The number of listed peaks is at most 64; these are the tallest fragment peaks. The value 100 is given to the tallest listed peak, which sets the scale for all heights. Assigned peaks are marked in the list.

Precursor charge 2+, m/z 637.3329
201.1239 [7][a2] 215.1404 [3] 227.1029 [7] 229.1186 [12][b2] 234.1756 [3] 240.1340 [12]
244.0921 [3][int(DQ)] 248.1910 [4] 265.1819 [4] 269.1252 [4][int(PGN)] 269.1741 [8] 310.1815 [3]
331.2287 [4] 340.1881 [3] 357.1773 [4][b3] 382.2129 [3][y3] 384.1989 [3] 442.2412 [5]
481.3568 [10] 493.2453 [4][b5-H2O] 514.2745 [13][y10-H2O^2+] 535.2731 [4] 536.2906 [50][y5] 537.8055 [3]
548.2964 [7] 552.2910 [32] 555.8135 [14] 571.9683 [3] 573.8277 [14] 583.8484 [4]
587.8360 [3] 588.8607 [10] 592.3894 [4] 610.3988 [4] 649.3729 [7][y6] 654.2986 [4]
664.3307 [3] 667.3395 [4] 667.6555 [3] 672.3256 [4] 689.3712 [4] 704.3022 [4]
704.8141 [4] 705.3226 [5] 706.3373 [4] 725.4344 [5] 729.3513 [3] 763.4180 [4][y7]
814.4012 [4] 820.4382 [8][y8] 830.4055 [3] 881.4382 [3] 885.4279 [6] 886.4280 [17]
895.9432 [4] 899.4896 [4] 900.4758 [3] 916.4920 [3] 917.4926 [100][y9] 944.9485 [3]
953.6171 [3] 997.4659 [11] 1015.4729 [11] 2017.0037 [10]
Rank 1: LDQPGNLPGSNR[+6.0201] - 0.99
Elemental formula: C46[13C]6H86N18O19
Mass error: -0.4 ppm
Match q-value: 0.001
Precursor neutral mass: 1272.651 Da
Stretches of unproven order: L1-D2, P8-G9, S10-R12

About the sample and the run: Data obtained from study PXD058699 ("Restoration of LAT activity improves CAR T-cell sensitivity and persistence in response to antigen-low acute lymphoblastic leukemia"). This one is from Homo sapiens. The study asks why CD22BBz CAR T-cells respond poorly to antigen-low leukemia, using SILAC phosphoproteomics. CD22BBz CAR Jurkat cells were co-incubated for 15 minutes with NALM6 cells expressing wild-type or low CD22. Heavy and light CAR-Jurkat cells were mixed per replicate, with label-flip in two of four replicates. The digest was prepared with trypsin. Instrument | Q Exactive HF-X. The software merged each recognised isotope cluster into one peak at charge 1.